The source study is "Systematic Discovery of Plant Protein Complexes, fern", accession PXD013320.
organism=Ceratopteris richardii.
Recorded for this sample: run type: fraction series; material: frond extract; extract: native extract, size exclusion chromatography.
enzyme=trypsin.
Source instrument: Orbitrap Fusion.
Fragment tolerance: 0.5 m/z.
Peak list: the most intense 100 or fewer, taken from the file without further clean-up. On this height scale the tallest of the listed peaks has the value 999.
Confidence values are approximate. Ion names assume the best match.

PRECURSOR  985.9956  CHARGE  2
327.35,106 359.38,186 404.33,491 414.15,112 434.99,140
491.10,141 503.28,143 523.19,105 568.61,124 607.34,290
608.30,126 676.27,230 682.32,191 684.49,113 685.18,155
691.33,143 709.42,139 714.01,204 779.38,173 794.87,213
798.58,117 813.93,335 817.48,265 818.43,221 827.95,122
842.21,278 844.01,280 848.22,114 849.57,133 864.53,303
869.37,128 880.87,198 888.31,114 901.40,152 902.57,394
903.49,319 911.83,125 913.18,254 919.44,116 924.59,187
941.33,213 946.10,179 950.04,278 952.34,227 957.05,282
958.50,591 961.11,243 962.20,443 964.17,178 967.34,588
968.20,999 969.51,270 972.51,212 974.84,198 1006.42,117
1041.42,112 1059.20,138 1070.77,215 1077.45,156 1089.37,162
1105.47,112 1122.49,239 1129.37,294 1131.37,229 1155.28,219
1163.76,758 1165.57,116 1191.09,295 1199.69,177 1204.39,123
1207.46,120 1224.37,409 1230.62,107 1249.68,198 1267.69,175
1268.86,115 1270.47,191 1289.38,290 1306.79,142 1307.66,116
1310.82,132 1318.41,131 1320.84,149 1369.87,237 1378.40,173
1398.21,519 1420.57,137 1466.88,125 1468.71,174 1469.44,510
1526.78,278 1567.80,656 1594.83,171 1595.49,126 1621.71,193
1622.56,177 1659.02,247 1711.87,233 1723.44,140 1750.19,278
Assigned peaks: 404.33 y4; 503.28 y5; 684.49 y7-NH3; 864.53 y8; 1163.76 y11; 1310.82 y12; 1468.71 b13; 1526.78 y14; 1567.80 b14
Proposed peptides:
  MAELESM(+15.99)GLEYVVVSIGK - secure, 99%
Mods: oxidation on M7; Monoisotopic mass: 1969.9741 Da; Explained intensity: 13%; Backbone bonds with an ion: 6 of 17; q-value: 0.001; Observed mass: 1969.977 Da